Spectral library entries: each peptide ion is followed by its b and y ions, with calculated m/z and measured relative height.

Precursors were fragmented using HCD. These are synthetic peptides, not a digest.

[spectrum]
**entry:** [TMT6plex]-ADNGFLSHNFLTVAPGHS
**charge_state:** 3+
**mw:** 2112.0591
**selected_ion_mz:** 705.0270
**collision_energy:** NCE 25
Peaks
peak 243.109 / 20 [y2]
peak 397.183 / 100 [y4]
peak 468.220 / 30 [y5]
peak 536.275 / 20 [b8^2]
peak 593.296 / 50 [b9^2]
peak 666.830 / 50 [b10^2]
peak 668.336 / 20 [y7]
peak 723.372 / 40 [b11^2]
peak 734.367 / 10 [b5]
peak 773.896 / 20 [b12^2]
peak 781.420 / 10 [y8]
peak 823.430 / 10 [b13^2]
peak 858.949 / 50 [b14^2]
peak 934.483 / 10 [b7]

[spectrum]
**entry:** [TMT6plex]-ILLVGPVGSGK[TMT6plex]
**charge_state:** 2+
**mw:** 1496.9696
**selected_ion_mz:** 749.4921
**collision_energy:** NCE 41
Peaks
peak 343.254 / 70 [b1]
peak 376.276 / 11 [y1]
peak 433.297 / 17 [y2]
peak 456.338 / 100 [b2]
peak 520.329 / 13 [y3]
peak 569.422 / 77 [b3]
peak 577.351 / 41 [y4]
peak 668.491 / 23 [b4]
peak 676.419 / 6 [y5]
peak 725.512 / 13 [b5]
peak 773.472 / 29 [y6]
peak 830.493 / 57 [y7]
peak 921.633 / 2 [b7]
peak 929.562 / 21 [y8]
peak 978.655 / 1 [b8]
peak 1042.646 / 9 [y9]
peak 1155.730 / 6 [y10]

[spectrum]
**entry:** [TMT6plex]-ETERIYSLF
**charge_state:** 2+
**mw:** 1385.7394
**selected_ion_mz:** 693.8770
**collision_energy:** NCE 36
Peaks
peak 166.086 / 35 [y1]
peak 279.170 / 24 [y2]
peak 359.213 / 47 [b1]
peak 373.206 / 75 [b4^2]
peak 460.260 / 27 [b2]
peak 511.279 / 31 [b6^2]
peak 554.795 / 96 [b7^2]
peak 589.303 / 53 [b3]
peak 611.337 / 73 [b8^2]
peak 745.404 / 10 [b4]
peak 798.451 / 51 [y6]
peak 927.493 / 22 [y7]
peak 1028.541 / 100 [y8]
peak 1108.584 / 29 [b7]

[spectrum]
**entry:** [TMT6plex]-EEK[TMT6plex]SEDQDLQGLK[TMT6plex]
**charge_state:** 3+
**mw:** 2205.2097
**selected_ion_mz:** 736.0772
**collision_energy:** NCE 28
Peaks
peak 359.213 / 4 [b1]
peak 376.276 / 18 [y1]
peak 423.260 / 4 [b3^2]
peak 466.776 / 3 [b4^2]
peak 488.255 / 3 [b2]
peak 489.360 / 6 [y2]
peak 531.298 / 11 [b5^2]
peak 546.381 / 32 [y3]
peak 588.811 / 93 [b6^2]
peak 652.840 / 12 [b7^2]
peak 674.440 / 17 [y4]
peak 710.354 / 100 [b8^2]
peak 766.896 / 29 [b9^2]
peak 787.524 / 26 [y5]
peak 830.925 / 26 [b10^2]
peak 859.436 / 8 [b11^2]
peak 902.551 / 4 [y6]
peak 915.978 / 5 [b12^2]
peak 924.509 / 4 [y12^2]
peak 1030.609 / 14 [y7]
peak 1145.636 / 2 [y8]
peak 1419.700 / 2 [b8]

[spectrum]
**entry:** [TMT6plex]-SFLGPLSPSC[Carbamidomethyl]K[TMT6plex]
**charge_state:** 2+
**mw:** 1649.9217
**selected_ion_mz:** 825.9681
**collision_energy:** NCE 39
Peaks
peak 317.202 / 100 [b1]
peak 376.276 / 27 [y1]
peak 464.271 / 93 [b2]
peak 536.306 / 22 [y2]
peak 577.355 / 44 [b3]
peak 623.338 / 13 [y3]
peak 634.376 / 51 [b4]
peak 720.391 / 76 [y4]
peak 731.429 / 7 [b5]
peak 807.423 / 32 [y5]
peak 844.513 / 12 [b6]
peak 920.507 / 4 [y6]
peak 931.545 / 10 [b7]
peak 1017.560 / 12 [y7]
peak 1074.582 / 15 [y8]
peak 1187.666 / 3 [y9]
peak 1334.734 / 2 [y10]

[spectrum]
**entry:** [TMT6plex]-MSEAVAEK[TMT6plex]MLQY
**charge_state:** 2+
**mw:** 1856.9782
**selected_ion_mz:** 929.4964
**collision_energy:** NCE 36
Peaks
peak 310.140 / 4 [y2]
peak 361.211 / 40 [b1]
peak 448.243 / 22 [b2]
peak 577.285 / 66 [b3]
peak 648.322 / 85 [b4]
peak 652.868 / 90 [b8^2]
peak 718.388 / 100 [b9^2]
peak 747.391 / 77 [b5]
peak 774.930 / 67 [b10^2]
peak 818.428 / 51 [b6]
peak 838.959 / 59 [b11^2]
peak 911.522 / 38 [y5]
peak 947.471 / 55 [b7]
peak 1040.565 / 20 [y6]
peak 1111.602 / 38 [y7]
peak 1210.670 / 15 [y8]
peak 1281.707 / 23 [y9]
peak 1304.728 / 6 [b8]
peak 1410.750 / 10 [y10]
peak 1435.769 / 5 [b9]
peak 1497.782 / 22 [y11]

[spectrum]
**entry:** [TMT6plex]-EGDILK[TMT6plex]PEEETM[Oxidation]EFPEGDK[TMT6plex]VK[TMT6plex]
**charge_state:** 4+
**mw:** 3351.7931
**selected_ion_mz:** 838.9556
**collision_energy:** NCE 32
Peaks
peak 359.213 / 6 [b1]
peak 376.276 / 19 [y1]
peak 416.805 / 81 [y3^2]
peak 502.829 / 31 [y5^2]
peak 531.261 / 44 [b3]
peak 557.847 / 100 [b6^2]
peak 615.877 / 44 [y7^2]
peak 644.345 / 6 [b4]
peak 670.895 / 19 [b8^2]
peak 689.411 / 25 [y8^2]
peak 735.416 / 19 [b9^2]
peak 753.932 / 6 [y9^2]
peak 757.429 / 25 [b5]
peak 799.938 / 25 [b10^2]
peak 850.461 / 12 [b11^2]
peak 866.131 / 6 [y16^3]
peak 877.974 / 6 [y11^2]
peak 941.520 / 12 [y18^3]
peak 988.500 / 12 [b13^2]
peak 1062.035 / 12 [b14^2]
peak 1120.064 / 12 [y15^2]
peak 1230.746 / 12 [y7]
peak 1261.106 / 6 [b18^2]